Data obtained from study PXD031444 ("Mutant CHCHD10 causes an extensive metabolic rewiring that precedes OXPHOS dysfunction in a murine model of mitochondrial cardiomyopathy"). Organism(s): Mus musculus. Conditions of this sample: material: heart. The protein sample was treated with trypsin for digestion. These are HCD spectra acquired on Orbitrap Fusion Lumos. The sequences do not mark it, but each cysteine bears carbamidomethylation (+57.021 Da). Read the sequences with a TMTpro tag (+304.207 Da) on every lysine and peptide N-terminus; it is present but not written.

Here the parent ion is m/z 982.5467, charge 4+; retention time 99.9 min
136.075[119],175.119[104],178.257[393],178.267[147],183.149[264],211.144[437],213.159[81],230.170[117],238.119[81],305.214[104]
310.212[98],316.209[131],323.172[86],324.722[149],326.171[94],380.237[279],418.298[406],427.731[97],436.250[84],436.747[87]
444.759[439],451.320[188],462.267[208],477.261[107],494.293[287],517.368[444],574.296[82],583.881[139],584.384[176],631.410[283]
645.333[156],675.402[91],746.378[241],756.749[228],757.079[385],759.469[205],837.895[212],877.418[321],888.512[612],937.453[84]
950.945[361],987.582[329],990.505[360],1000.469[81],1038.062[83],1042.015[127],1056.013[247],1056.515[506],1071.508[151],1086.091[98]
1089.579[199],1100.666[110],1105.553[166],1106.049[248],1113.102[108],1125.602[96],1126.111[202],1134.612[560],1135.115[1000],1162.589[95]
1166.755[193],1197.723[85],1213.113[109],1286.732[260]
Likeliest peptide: LVNQEVLADPLVPPQLTIKDFYM[Oxidation]TDSISR [highly likely, 90%]
Modified residues: oxidation on M23; Calculated monoisotopic mass: 3926.1360 Da; Precursor mass error: +5.5 ppm; Intensity explained: 26%; Precursor neutral mass: 3926.158 Da
Fragment assignments: b5 888.512; b2 517.368; b1 418.298; b6 987.582; b3 631.410; b9 1286.732; y4 462.267; b4 759.469; y9-CH4SO 1071.508; Y immonium 136.075; b7 1100.666; intact tag 305.214; y1 175.119; int(PLV) 310.212; int(DPL) 326.171; int(PPQ) 323.172